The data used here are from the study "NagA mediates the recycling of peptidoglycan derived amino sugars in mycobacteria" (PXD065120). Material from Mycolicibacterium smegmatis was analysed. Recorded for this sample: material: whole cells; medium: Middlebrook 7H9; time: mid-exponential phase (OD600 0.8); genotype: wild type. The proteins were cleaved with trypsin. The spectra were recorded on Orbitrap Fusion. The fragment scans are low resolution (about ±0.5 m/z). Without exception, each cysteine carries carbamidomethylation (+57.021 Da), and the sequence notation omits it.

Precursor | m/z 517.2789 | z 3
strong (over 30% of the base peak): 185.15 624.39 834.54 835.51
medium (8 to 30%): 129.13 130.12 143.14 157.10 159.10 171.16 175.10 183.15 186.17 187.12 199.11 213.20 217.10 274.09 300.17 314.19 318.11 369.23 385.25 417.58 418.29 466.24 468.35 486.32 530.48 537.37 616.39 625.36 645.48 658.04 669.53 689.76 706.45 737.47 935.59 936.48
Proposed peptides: {"VLADSETPLSAYRK": "99%"}
Formula: C68H112N18O23
Calculated mass: 1548.8148 Da
Precursor error: +0.1 ppm
Matched intensity: 57%
Bonds covered: 8 of 13
Protein's organism: Mycolicibacterium smegmatis
Observed mass: 1548.815 Da
Residues whose order the peaks leave open: V1-L2, A3-S5, Y12-K14
Peak labels:
m/z 129.13: y1-H2O
m/z 130.12: y1-NH3
m/z 185.15: a2
m/z 213.20: b2
m/z 369.23: y6++
m/z 466.24: y3
m/z 468.35: y8++ or b5-H2O
m/z 486.32: b5
m/z 537.37: y4
m/z 624.39: y5
m/z 625.36: y5 isotope
m/z 669.53: y12++
m/z 737.47: y6
m/z 834.54: y7
m/z 835.51: y7 isotope
m/z 935.59: y8
m/z 936.48: y8 isotope